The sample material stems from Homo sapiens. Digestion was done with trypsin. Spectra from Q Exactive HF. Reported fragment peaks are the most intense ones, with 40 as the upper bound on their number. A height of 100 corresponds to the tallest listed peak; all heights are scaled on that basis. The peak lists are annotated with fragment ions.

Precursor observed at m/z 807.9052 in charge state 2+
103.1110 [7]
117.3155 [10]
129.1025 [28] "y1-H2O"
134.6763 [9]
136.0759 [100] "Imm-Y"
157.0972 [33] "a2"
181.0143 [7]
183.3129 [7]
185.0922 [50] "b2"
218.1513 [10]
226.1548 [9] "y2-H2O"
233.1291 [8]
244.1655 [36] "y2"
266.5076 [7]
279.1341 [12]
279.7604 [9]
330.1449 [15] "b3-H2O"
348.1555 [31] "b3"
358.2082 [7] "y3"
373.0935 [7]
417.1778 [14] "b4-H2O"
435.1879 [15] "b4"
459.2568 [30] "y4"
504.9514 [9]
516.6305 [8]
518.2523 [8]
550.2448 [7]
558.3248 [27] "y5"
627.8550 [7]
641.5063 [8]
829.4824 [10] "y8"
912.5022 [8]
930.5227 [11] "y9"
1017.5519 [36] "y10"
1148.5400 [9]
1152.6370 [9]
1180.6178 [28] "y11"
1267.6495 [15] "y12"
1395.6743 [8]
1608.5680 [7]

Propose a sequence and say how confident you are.
SPYSYSTTAVVTNPK [0.99]

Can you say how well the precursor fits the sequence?
+1.3 ppm, based on a calculated m/z of 807.9041.

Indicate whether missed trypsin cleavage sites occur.
None were missed.

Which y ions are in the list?
y2, y3, y4, y5, y8, y9, y10, y11 and y12.